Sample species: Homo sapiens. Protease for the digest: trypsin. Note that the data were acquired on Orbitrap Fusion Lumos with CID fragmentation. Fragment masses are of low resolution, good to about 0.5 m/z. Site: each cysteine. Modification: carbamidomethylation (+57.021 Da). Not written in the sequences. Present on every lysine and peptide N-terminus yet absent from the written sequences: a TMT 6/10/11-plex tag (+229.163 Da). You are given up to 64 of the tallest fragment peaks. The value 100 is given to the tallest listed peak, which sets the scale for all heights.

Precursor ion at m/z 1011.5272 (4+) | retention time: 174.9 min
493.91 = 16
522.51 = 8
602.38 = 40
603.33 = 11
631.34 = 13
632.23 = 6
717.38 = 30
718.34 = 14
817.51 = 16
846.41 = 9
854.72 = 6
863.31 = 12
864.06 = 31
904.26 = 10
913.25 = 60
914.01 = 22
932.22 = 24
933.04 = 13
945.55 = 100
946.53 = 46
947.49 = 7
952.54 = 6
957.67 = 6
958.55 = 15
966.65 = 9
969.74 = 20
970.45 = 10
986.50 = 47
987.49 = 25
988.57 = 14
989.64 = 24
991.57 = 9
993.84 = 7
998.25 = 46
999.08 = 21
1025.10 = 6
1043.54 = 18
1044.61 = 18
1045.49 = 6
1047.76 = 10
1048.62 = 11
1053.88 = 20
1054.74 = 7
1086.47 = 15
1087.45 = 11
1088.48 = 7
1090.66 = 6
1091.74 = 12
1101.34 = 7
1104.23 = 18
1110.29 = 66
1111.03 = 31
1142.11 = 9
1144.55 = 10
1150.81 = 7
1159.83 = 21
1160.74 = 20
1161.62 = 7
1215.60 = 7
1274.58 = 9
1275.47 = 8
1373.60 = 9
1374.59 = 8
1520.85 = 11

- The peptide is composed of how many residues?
  Residues: 35.

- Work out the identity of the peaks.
  y3: 602.38
y4: 717.38
y7: 986.50
y7²⁺: 493.91
y8: 1043.54
y8²⁺: 522.51
y9: 1144.55
y10: 1215.60
y16²⁺: 913.25
y17²⁺: 969.74
y18²⁺: 998.25
y19²⁺: 1047.76
y21²⁺: 1142.11
b4: 631.34
b6: 846.41
b7: 945.55
b13²⁺: 817.51
b17²⁺: 1025.10
b18²⁺: 1053.88
b19²⁺: 1110.29
b20²⁺: 1159.83
b20-H2O²⁺: 1150.81
y3 iso1: 603.33
b4 iso1: 632.23
y4 iso1: 718.34
b7 iso1: 946.53
y7 iso1: 987.49

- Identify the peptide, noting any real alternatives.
  NTSVTNVPNMSQMQTSVGIVPTQAIATGPTADPEK, almost certain

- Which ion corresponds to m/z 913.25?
  It is y16²⁺ at m/z 913.25: the last 16 residues (VPTQAIATGPTADPEK), charge 2+.

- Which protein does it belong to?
  CREB-binding protein (CREBBP, Q92793), residues 316 to 350.

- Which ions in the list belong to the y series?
  y3, y4, y7, y8, y9, y10, y16, y17, y18, y19 and y21.